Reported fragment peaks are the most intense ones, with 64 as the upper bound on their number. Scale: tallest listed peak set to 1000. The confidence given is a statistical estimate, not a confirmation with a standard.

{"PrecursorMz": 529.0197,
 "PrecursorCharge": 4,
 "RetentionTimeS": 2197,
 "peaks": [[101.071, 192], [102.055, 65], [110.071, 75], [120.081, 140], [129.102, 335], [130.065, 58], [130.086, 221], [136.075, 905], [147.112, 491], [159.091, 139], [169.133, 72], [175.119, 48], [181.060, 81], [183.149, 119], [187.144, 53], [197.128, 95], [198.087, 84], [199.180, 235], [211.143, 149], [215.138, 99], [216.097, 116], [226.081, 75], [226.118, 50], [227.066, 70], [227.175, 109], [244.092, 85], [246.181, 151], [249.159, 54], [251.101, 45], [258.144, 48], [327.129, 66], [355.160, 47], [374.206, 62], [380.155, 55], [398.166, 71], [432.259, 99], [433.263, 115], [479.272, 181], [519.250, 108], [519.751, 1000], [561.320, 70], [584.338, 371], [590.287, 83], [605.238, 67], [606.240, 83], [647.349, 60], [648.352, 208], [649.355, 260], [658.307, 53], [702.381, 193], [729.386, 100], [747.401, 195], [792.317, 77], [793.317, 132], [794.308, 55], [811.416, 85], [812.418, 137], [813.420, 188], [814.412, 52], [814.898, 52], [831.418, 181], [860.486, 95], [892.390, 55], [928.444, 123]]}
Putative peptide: NEKLPQAQEEVKEWEQK [high, 90%]
Mods: none
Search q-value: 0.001
Protein: Sorting nexin-2 (LOC116297462, A0A6P8IA27)
Stretches of unproven order: N1-E2, K3-L4, P5-E13, W14-Q16
Peak identities:
* 147.112 = y1
* 590.287 = y4
* 814.898 = y13++
* 244.092 = b2
* 129.102 = y1-H2O
* 130.086 = y1-NH3
* 258.144 = y2-NH3
* 658.307 = y10-NH3++
* 226.081 = b2-H2O
* 227.066 = b2-NH3
* 355.160 = b3-NH3
* 216.097 = a2
* 101.071 = imm Q
* 102.055 = imm E
* 159.091 = imm W

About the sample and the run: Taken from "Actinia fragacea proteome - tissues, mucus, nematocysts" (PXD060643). The analysed material came from Actinia fragacea. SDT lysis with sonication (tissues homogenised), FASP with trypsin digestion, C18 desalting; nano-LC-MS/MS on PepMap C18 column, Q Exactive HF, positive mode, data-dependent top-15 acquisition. Experimental condition: material: nematocysts; extract: SDT buffer protein extract, trypsin digest. enzyme=trypsin. Which instrument? Q Exactive HF.